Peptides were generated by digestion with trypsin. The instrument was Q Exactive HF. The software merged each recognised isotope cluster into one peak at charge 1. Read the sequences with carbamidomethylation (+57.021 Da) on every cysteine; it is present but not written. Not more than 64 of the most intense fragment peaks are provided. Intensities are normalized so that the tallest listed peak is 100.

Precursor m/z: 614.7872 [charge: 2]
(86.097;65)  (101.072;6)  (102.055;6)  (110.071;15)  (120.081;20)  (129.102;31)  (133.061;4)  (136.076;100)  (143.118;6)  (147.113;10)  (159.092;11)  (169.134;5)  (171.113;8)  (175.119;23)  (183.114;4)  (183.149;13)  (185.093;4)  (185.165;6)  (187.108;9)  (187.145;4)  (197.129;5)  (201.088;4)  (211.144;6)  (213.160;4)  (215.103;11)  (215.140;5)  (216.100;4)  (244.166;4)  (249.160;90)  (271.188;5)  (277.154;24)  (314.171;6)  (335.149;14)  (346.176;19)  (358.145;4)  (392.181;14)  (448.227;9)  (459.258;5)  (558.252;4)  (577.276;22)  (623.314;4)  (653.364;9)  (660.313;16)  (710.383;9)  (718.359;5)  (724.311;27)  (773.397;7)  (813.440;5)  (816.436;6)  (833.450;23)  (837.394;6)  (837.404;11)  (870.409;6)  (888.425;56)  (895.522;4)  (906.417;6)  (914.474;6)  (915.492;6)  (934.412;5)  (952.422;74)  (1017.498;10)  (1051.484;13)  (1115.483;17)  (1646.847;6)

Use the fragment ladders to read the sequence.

Precursor record: m/z 614.7872 | charge 2+ | neutral mass 1227.560 Da.

Take water plus a proton (19.018) as the start and read the y series from the C-terminus:
y1 175.119: +156.101 = R
y2 335.149: +160.030 = C(+57.02)
y4 577.276: +242.127 = a gap consistent with E + L/I, or K + N
y5 724.311: +147.035 = M(+15.99)
y6 837.394: +113.083 = L/I
y7 952.422: +115.028 = maybe D
y8 1115.483: +163.061 = Y
Last y ion to whole peptide (MH+): 113.08 = L/I

b series | from N-terminus | start H+ (1.007):
b2 277.154: +276.147 = a gap consistent with L/I + Y
b3 392.181: +115.027 = maybe D

Reading, N- to C-terminus: LY<115.027>LM[Oxidation]<242.127>CR (unresolved stretches are given as masses). L is written for L/I.

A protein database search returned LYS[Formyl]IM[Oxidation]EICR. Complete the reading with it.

- S[Formyl]: calculated 115.027, observed 115.027
- EI: calculated 242.127, observed 242.127
Peptide mass: 1227.563 Da (calculated).

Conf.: 0.90
Ion assignments: L/I immonium = 86.097; E immonium = 102.055; Y immonium = 136.076; y1 = 175.119; a2 = 249.160; b2 = 277.154; y2 = 335.149; b3 = 392.181; y8^2+ = 558.252; y4 = 577.276; y5-CH4SO = 660.313; y5 = 724.311; y6-CH4SO = 773.397; y6 = 837.394; y7-CH4SO = 888.425; y7-H2O = 934.412; y7 = 952.422; y8-CH4SO = 1051.484; y8 = 1115.483